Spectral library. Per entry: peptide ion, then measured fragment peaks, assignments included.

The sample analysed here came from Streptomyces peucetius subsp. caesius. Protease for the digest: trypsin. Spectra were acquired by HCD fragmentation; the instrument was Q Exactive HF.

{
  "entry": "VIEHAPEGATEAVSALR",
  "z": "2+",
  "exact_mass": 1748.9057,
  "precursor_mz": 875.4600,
  "peak_list": [[129.102, 6], [133.397, 4], [133.509, 2], [136.087, 1], [141.102, 1], [147.113, 1], [164.119, 2], [166.061, 1], [175.119, 7, "y1"], [180.101, 1], [181.108, 5, "HA-CO internal"], [185.165, 5, "a2"], [200.102, 1], [209.103, 16, "HA internal"], [213.160, 4, "b2"], [221.103, 4], [225.687, 2], [225.711, 1], [235.119, 3], [239.114, 2, "EH-CO internal"], [249.097, 6, "EH-H2O internal"], [267.109, 12, "EH internal"], [283.140, 1], [284.137, 1], [288.203, 1, "y2"], [296.197, 2], [300.141, 1], [305.197, 2], [308.169, 1], [320.135, 2, "EHA-H2O internal"], [335.175, 3], [338.146, 12, "EHA internal"], [355.161, 1, "APEG internal"], [366.141, 2], [380.192, 2, "IEH internal"], [381.227, 1], [400.194, 1], [406.213, 2], [408.188, 3], [413.124, 2], [419.203, 1], [434.243, 1], [437.216, 4], [446.272, 2, "y4"], [451.277, 7], [463.232, 7], [479.259, 14, "b4"], [505.277, 2], [522.303, 12, "a5"], [526.207, 2], [542.302, 6], [550.298, 25, "b5"], [562.302, 3], [600.813, 2, "y12 2+"], [601.322, 2], [616.382, 4, "y6"], [636.331, 2, "y13 2+"], [656.285, 1], [657.331, 1], [666.298, 1], [673.256, 1], [675.396, 1], [704.859, 3, "y14 2+"], [737.356, 1], [745.410, 1, "y7"], [769.385, 2, "y15 2+"], [820.392, 1], [846.464, 2, "y8"], [848.505, 1], [857.472, 2], [858.458, 2], [866.431, 2], [867.424, 2], [907.516, 1], [913.453, 1], [917.508, 2, "y9"], [974.523, 9, "y10"], [976.490, 2], [1077.560, 1], [1097.563, 1], [1103.562, 3, "y11"], [1182.602, 3, "y12-H2O"], [1195.588, 3], [1200.621, 100, "y12"], [1201.320, 1], [1201.951, 1], [1253.643, 2, "y13-H2O"], [1271.658, 22, "y13"], [1408.702, 2, "y14"], [1409.742, 1]]
}
Confidence: firm, 99%

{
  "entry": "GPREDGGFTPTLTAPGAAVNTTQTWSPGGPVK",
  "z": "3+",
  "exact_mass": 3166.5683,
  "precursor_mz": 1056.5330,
  "peak_list": [[226.119, 23, "APG internal"], [227.125, 3], [233.791, 3], [269.161, 11], [282.144, 7], [294.181, 10, "PTL-H2O internal"], [297.157, 30, "APGA internal"], [301.518, 10], [312.193, 4, "PTL internal"], [343.233, 7, "y3"], [368.230, 7], [377.218, 5], [380.229, 6], [385.512, 3], [395.230, 31], [396.227, 18, "PGAAV internal"], [400.257, 10, "y4"], [408.227, 6, "PGGPV internal"], [413.242, 4, "TPTL internal"], [448.256, 4], [466.264, 4], [484.274, 5, "PTLTA internal"], [510.270, 6, "PGAAVN internal"], [536.324, 4], [549.250, 7, "b11-H2O 2+"], [554.331, 100, "y6"], [555.251, 8, "b5"], [558.763, 5], [623.347, 4, "y7-H2O"], [641.364, 38, "y7"], [647.313, 5], [656.813, 4, "b13-NH3 2+"], [669.303, 5, "b7"], [788.366, 5, "a8"], [804.891, 4, "b17-NH3 2+"], [816.360, 10, "b8"], [827.443, 17, "y8"], [828.436, 10], [839.932, 4], [873.386, 10], [884.450, 14, "y18 2+"], [889.409, 7], [890.401, 4], [899.406, 17, "b9-H2O"], [917.412, 43, "b9"], [928.492, 24, "y9"], [929.482, 8], [989.459, 5], [1039.522, 7, "y10-NH3"], [1071.472, 9], [1097.488, 4, "b11-H2O"], [1098.506, 4, "b11-NH3"], [1115.518, 5, "b11"], [1157.605, 18, "y11"], [1158.583, 10], [1200.605, 5, "a12"], [1212.570, 5], [1228.588, 11, "b12"], [1258.636, 15, "y12"], [1260.657, 5], [1311.619, 5, "b13-H2O"], [1312.628, 7, "b13-NH3"], [1329.642, 14, "b13"], [1354.678, 7, "y13-H2O"], [1355.649, 8, "y13-NH3"], [1356.656, 13, "y13-NH3 13C"], [1372.687, 49, "y13"], [1382.679, 6, "b14-H2O"], [1400.680, 48, "b14"], [1402.679, 14], [1471.755, 14, "y14"], [1542.777, 11, "y15"], [1626.798, 5], [1670.840, 6, "y17"], [1696.816, 5, "b18"], [1751.877, 6], [1767.900, 31, "y18"]]
}
Confidence: firm, 99%